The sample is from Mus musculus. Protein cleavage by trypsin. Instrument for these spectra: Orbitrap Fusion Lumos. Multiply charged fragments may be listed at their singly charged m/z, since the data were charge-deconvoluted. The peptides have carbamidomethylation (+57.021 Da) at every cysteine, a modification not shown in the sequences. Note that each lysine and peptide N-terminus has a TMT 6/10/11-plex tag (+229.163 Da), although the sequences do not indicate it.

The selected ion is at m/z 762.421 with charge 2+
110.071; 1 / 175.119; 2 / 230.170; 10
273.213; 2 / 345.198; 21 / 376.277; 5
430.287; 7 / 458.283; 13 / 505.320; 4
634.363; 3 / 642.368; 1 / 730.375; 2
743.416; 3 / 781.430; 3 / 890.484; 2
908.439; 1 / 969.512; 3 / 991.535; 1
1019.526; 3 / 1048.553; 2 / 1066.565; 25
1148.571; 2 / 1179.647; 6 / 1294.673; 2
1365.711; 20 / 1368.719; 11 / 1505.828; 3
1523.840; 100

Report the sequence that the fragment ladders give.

The precursor appears at m/z 762.421 with charge 2+; its neutral mass is 1522.827 Da.

With water plus a proton (19.018) as the starting point, the y ladder from the C-terminus reads:
y1 376.277: +357.259 = K(+229.16)
y2 505.320: +129.043 = E
y3 634.363: +129.043 = E
y4 781.430: +147.067 = F
y6 969.512: +188.082 = perhaps S + T (order unknown)
y7 1066.565: +97.053 = P
y8 1179.647: +113.082 = L/I
From the end of the y ladder to the whole peptide (MH+): 344.19 = D with the terminal +229.16

b series, reading in from the N-terminus, initial value a proton (1.007):
b1 345.198: +344.191 = D with the terminal +229.16
b2 458.283: +113.085 = L/I
b4 642.368: +184.085 = perhaps P + S (order unknown)
b5 743.416: +101.048 = T
b6 890.484: +147.068 = F
b7 1019.526: +129.042 = E
b8 1148.571: +129.045 = E
From the final b ion to the whole peptide (MH+ minus water): 357.25 = K(+229.16)

Given the precursor mass, the b ion at 642.368 and the y ion at 969.512 break bonds that are 87.04 apart: S

Matched peptide: DLPSTFEEK. Calculated mass: 1522.828 Da. Caveat: nothing in these steps tells L from I.

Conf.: very high
Peak identities:
m/z 376.28: y1
m/z 505.32: y2
m/z 634.36: y3
m/z 781.43: y4
m/z 969.51: y6
m/z 1066.57: y7
m/z 1179.65: y8
m/z 345.20: b1
m/z 458.28: b2
m/z 642.37: b4
m/z 743.42: b5
m/z 890.48: b6
m/z 1019.53: b7
m/z 1148.57: b8
m/z 1048.55: y7-H2O
m/z 430.29: a2
m/z 991.54: a7
m/z 1523.84: prec
m/z 230.17: intact tag